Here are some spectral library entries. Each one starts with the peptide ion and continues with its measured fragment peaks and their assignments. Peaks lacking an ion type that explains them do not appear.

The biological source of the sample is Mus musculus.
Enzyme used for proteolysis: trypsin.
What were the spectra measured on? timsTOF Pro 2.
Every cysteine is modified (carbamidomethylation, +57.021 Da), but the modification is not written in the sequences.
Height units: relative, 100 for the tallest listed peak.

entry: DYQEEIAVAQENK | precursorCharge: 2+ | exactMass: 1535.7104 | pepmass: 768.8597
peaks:
251.102   28% (a2)
261.153   10% (y2)
279.094   11% (b2)
292.129   10% (internal YQ)
372.187   18% (y3-H2O)
390.197   27% (y3)
407.154   28% (b3)
501.228   23% (y4-NH3)
518.190   7% (b4-H2O)
518.262   14% (y4)
536.193   29% (b4)
589.295   74% (y5)
620.810   18% (y11-H2O++)
637.246   10% (a5)
665.242   39% (b5)
688.363   49% (y6)
759.399   100% (y7)
760.327   6% (b6-H2O)
778.321   15% (b6)
849.362   15% (b7)
872.484   56% (y8)
983.519   5% (y9-H2O)
1001.521   52% (y9)
1112.557   10% (y10-H2O)
1130.571   54% (y10)
1241.605   7% (y11-NH3)
1258.637   8% (y11)
1259.630   9% (y11 isotope)
Confidence: 99%

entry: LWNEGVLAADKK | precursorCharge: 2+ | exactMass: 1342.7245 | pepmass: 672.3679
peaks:
244.094   4% (internal NE)
244.126   5% (internal DK)
272.176   25% (a2)
275.207   4% (y2)
300.166   25% (b2)
301.113   12% (internal NEG)
315.165   6% (internal ADK)
371.192   8% (internal LAAD)
399.222   4% (internal EGVL)
400.183   5% (internal NEGV)
414.207   24% (b3)
461.269   16% (y4)
532.305   22% (y5)
583.252   15% (b5-NH3)
607.309   11% (y11-NH3++)
645.393   34% (y6)
744.459   10% (y7)
801.481   55% (y8)
912.516   6% (y9-H2O)
930.522   25% (y9)
1026.557   5% (y10-H2O)
1027.548   6% (y10-NH3)
1044.568   100% (y10)
1230.645   5% (y11)
Confidence: 99%